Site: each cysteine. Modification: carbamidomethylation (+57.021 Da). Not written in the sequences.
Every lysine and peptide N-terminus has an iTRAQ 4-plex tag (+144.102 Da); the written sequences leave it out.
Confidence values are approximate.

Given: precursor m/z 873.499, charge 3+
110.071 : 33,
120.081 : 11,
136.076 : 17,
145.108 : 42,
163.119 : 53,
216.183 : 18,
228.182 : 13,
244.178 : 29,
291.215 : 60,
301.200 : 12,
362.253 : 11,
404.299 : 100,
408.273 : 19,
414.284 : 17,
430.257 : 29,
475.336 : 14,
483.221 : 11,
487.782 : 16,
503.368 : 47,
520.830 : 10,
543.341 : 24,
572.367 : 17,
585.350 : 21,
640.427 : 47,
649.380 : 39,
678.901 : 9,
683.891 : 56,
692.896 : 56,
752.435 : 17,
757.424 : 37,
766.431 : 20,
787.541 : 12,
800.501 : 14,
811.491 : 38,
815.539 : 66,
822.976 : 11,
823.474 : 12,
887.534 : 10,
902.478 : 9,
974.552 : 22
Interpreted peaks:
291.215: y1
404.299: y2
503.368: y3
640.427: y4
811.491: y6
974.552: y7
487.782: y7++
902.478: y15++
244.178: b1
430.257: b2
543.341: b3
815.539: b4
408.273: b4++
520.830: b7++
585.350: b8++
649.380: b9++
692.896: b10++
766.431: b11++
822.976: b12++
683.891: b10-H2O++
757.424: b11-H2O++
216.183: a1
787.541: a4
483.221: PGAEQ internal
572.367: WIK internal
110.071: immonium H
120.081: immonium F
136.076: immonium Y
145.108: intact tag
823.474: b12++ iso1
Top candidate: VWIKPGAEQSFLYGNHVLK (prob. 99%)
PTMs: only the fixed ones
Elemental formula: C116[13C]9H192N29[15N]3O29
Monoisotopic mass: 2617.4746 Da
Bond coverage: 15 of 18
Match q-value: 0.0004
Source protein: 60S ribosome subunit biogenesis protein NIP7 homolog (NIP7, Q9Y221)
Order not shown by the fragments: P5-A7, G14-N15

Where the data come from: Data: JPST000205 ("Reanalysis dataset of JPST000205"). Origin (species): Homo sapiens. The sample: strain: HCT116; material: cells; health: colorectal cancer; itraq mix: metastatic clone (116, 117) vs non-metastatic parent clone (114, 115). The digest was prepared with trypsin. The instrument used was LTQ Orbitrap Velos.